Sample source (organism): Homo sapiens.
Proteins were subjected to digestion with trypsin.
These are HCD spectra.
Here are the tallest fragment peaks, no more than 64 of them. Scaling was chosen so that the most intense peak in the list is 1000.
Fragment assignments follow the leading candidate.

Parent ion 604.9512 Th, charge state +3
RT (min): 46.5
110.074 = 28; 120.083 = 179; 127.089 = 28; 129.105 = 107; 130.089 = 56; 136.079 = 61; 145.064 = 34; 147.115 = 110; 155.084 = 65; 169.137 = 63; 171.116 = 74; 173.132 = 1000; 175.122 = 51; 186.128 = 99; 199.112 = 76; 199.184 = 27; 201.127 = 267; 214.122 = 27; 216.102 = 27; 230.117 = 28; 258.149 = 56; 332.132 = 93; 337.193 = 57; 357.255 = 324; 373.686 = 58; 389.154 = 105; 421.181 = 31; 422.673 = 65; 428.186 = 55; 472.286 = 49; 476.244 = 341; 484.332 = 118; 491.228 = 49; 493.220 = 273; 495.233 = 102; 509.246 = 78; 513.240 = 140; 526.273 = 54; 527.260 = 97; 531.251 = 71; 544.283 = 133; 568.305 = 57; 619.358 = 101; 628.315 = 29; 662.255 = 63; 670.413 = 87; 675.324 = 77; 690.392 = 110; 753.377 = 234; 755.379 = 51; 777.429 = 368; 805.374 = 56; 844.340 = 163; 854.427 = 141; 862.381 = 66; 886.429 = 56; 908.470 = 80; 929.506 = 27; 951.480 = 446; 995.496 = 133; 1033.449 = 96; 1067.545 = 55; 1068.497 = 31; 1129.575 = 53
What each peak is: 147.115 -> y1+, 357.255 -> y3+, 472.286 -> y4+, 619.358 -> y5+, 690.392 -> y6+, 777.429 -> y7+, 908.470 -> y8+, 995.496 -> y9+, 216.102 -> b2+, 544.283 -> b5+, 675.324 -> b6+, 129.105 -> y1-H2O+, 130.089 -> y1-NH3+, 428.186 -> b4-NH3+, 526.273 -> b5-H2O+, 527.260 -> b5-NH3+, 886.429 -> b9-H2O+, 230.117 -> AAS internal, 421.181 -> SAFD internal, 120.083 -> imm F
ID: QSTQVMAASMSAFDPLK isolated at M+1, 90%
Formula: C77H126N20O26S2 | Share of listed intensity explained: 30% | Protein: Protein TFG (TFG, Q92734) | Taxon: Homo sapiens | Residues whose order the peaks leave open: Q1-S2, T3-V5, P15-L16